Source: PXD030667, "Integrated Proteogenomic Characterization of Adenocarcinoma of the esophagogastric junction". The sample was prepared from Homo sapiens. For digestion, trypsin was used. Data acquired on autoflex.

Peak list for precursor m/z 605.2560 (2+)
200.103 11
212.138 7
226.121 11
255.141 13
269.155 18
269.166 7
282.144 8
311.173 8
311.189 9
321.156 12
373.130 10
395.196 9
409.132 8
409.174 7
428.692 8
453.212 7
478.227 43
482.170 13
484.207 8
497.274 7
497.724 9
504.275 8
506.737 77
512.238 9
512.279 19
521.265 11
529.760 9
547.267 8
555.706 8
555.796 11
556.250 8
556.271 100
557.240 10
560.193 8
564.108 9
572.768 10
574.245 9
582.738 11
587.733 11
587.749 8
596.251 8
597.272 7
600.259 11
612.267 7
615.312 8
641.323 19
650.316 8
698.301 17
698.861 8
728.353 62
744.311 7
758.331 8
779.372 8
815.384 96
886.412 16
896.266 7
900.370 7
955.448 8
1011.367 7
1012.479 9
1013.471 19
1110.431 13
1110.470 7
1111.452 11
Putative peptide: VGS[Phospho]ASSEGSIHV 0.99
Modified residues: phosphorylation on S3 | Chemical formula: C46H77N14O22P | Theoretical neutral mass: 1208.5074 Da | Mass error: -8.3 ppm | Backbone bonds with an ion: 7 of 11 | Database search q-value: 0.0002 | Protein: RAS protein activator like-3 (RASAL3, Q86YV0) | Organism: Homo sapiens | Cleavage: one end was not made by the enzyme
Peak annotations: 226.12 is b3-98, 255.14 is y2, 478.23 is y10-98^2, 482.17 is b5, 497.72 is b11-98^2, 506.74 is y11-98^2, 512.28 is y5, 556.27 is parent-98^2, 596.25 is parent-18^2, 600.26 is b7-98, 641.32 is y6, 728.35 is y7, 744.31 is b9-98, 815.38 is y8, 886.41 is y9, 955.45 is y10-98, 1012.48 is y11-98, 1110.43 is y11